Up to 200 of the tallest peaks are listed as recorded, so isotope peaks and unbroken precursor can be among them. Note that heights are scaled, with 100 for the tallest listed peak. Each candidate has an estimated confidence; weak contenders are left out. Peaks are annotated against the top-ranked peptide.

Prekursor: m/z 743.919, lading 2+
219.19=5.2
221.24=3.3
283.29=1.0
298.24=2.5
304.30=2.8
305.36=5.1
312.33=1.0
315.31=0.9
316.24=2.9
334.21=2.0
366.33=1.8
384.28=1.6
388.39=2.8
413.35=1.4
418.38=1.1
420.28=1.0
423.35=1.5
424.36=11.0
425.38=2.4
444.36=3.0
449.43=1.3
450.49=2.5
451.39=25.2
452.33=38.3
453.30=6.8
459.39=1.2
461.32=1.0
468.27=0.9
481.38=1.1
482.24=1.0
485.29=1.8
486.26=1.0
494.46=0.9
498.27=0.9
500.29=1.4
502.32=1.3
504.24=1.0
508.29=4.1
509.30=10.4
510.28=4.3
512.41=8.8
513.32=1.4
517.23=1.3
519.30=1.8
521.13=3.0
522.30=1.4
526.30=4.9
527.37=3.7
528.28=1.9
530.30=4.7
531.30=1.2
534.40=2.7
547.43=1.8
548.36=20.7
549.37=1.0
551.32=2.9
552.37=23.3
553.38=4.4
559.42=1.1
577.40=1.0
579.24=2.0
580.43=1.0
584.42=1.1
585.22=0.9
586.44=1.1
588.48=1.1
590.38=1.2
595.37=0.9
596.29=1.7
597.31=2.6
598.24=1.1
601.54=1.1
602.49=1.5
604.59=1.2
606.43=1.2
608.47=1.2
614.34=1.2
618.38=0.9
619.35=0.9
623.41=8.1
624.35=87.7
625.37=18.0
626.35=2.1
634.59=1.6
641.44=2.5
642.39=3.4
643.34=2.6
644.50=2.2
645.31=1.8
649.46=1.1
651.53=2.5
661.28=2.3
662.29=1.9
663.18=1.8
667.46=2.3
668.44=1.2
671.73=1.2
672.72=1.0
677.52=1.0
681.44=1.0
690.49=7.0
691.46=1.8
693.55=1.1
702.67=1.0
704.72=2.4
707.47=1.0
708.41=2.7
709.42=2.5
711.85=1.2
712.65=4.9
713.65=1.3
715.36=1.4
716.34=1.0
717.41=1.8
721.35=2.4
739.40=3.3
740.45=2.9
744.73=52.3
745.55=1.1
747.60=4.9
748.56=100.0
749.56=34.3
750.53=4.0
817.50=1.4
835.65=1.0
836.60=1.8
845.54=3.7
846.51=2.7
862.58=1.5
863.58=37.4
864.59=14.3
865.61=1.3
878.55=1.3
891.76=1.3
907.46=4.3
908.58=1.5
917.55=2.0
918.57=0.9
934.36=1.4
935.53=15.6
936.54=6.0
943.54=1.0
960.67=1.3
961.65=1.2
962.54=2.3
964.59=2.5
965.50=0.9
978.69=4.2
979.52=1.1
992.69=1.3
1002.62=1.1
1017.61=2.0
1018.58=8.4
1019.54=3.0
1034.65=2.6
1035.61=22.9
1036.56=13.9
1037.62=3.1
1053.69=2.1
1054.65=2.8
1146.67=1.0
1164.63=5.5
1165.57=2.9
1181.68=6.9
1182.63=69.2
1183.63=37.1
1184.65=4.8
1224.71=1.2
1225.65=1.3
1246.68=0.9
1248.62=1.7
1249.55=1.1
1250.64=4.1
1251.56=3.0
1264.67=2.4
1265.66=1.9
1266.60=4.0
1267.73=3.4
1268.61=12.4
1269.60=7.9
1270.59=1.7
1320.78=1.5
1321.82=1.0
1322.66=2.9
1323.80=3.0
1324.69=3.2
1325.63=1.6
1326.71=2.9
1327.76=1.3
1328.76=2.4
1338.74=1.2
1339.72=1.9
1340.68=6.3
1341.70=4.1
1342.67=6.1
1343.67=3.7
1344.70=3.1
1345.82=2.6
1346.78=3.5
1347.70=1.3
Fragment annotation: 424.36 = a1 | 451.39 = y1 | 452.33 = b1 | 453.30 = b1 iso1 | 509.30 = b2 | 510.28 = b2 iso1 | 534.40 = y2-H2O | 552.37 = y2 | 553.38 = y2 iso1 | 624.35 = b3 | 625.37 = b3 iso1 | 651.53 = y3 | 721.35 = b4-H2O | 739.40 = b4 | 748.56 = y4 | 749.56 = y4 iso1 | 845.54 = y5-H2O | 863.58 = y5 | 864.59 = y5 iso1 | 917.55 = b6-H2O | 918.57 = b6-H2O iso1 | 935.53 = b6 | 936.54 = b6 iso1 | 1017.61 = y7-H2O | 1018.58 = b7-H2O or y7-NH3 | 1035.61 = y7
Interpretation: [iTRAQ8plex]-FGDDPVTK[iTRAQ8plex] [confident]
PTMs: an iTRAQ 8-plex tag on the N-terminus and an iTRAQ 8-plex tag on K8; Monoisotopic mass: 1485.8289 Da; Intensity explained: 46%; From protein: Propionate--CoA ligase (Acss2, A0A8I6GJ11); Residues whose order the peaks leave open: none

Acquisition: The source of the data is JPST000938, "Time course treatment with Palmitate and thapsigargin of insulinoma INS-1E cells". The sample material stems from Rattus rattus. Conditions of this sample: material: INS-1E insulinoma cells; strain: INS-1E. Proteins were cut into peptides with trypsin. The instrument was LTQ Orbitrap Velos, and the fragmentation method was CID. MS2 resolution: low (0.5 m/z tolerance).